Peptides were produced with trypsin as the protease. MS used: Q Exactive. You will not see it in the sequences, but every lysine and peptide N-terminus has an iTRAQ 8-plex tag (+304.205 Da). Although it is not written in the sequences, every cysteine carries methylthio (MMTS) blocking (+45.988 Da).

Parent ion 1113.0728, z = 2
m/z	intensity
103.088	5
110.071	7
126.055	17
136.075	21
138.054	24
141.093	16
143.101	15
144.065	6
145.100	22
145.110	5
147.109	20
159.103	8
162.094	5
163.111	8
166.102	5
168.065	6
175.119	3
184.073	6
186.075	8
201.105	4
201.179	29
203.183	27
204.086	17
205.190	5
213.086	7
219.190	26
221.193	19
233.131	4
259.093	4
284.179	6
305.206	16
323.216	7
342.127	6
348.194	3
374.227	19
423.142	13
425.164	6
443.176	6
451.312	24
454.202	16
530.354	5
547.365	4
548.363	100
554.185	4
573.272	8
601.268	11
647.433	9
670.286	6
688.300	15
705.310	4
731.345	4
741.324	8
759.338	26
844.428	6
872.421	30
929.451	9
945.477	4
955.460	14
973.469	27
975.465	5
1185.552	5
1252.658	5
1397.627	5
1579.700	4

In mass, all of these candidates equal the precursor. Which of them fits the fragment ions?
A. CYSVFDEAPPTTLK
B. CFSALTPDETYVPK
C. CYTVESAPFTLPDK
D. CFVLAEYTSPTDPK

Candidate B, CFSALTPDETYVPK. The number of matched b and y ions is 2 for A, 11 for B, 2 for C and 4 for D.

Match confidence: 99%
Explained peaks:
* 451.312 = y1
* 548.363 = y2
* 647.433 = y3
* 1252.658 = y8
* 454.202 = b1
* 601.268 = b2
* 688.300 = b3
* 759.338 = b4
* 872.421 = b5
* 973.469 = b6
* 1185.552 = b8
* 530.354 = y2-H2O
* 670.286 = b3-H2O
* 741.324 = b4-H2O
* 955.460 = b6-H2O
* 1397.627 = b10-H2O
* 573.272 = a2
* 731.345 = a4
* 844.428 = a5
* 945.477 = a6
* 213.086 = int PD
* 342.127 = int PDE
* 136.075 = Imm-Y
* 305.206 = whole tag